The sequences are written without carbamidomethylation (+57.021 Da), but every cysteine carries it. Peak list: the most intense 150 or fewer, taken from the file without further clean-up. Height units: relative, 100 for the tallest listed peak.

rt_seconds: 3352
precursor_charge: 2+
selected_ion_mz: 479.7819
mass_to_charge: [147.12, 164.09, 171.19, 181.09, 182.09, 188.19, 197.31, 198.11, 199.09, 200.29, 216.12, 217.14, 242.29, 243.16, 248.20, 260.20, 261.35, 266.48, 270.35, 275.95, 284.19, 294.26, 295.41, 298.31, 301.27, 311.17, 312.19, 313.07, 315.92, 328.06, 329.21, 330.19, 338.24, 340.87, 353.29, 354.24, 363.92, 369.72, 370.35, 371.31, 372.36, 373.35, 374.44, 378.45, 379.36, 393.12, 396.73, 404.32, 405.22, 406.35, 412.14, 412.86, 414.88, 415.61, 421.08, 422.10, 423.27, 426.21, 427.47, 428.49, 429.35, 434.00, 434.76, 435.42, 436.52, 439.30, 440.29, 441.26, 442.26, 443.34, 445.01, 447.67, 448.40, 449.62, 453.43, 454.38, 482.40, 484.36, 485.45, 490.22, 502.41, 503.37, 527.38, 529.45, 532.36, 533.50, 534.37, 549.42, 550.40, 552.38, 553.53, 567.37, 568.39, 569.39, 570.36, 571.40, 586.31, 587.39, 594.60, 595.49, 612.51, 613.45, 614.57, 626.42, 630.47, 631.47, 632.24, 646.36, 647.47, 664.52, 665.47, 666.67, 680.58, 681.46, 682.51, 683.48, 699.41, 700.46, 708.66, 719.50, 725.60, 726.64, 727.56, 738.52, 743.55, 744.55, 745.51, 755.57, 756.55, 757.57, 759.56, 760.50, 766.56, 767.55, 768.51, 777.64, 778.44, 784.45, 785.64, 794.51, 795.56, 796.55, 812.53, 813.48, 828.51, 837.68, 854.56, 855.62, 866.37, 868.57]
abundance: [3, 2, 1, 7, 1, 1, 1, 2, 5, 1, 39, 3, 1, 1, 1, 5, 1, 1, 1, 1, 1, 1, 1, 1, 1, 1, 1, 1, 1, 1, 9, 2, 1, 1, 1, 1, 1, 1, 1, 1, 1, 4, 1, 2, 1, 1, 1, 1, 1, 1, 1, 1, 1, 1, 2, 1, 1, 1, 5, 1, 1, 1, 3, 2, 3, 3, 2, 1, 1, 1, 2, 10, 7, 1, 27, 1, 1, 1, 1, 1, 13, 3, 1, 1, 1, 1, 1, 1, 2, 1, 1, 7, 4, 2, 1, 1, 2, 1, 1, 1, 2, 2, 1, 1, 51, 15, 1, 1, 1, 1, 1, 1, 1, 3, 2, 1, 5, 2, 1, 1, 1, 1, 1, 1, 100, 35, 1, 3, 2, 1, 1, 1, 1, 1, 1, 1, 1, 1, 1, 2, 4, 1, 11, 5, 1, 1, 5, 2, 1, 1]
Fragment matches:
- y6, 743.55
- y5, 630.47
- b2, 216.12
- y6 isotope, 744.55
- y5 isotope, 631.47
- y4, 502.41
- b7, 812.53
- b3, 329.21
- b7 isotope, 813.48
- b6, 699.41
- y7-NH3, 854.56
- y2, 260.20
- b2-NH3, 199.09
- y3, 373.35
- b7-NH3, 795.56
- y4 isotope, 503.37
- y1, 147.12
- b6-H2O, 681.46
- b4-H2O, 439.30
- y7-NH3 isotope, 855.62
- y5-NH3, 613.45
- b7-H2O, 794.51
- b6 isotope, 700.46
- y3 isotope, 374.44
- b7-NH3 isotope, 796.55
- y5-NH3 isotope, 614.57
Sequence: SQIQELIK
Reliability: 0.99
Mods: none
Molecular formula: C42H75N11O14
Calculated mass: 957.5495 Da
Precursor mass error: -0.3 ppm
Intensity explained: 67%
Cleavages seen: 6 of 7
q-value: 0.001
Organism: Mesomycoplasma hyopneumoniae
Observed mass: 957.549 Da

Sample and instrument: The study covers Mesomycoplasma hyopneumoniae 232 and Mycoplasma feriruminatoris. Sample details: strain: 232; material: cells; medium: Hayflick medium without glucose with 0.5% sodium pyruvate; time: 48 h growth. For digestion, trypsin was used. MS/MS on LTQ Orbitrap Velos, fragmentation by CID. Fragments were measured at unit resolution, so match them within 0.5 m/z.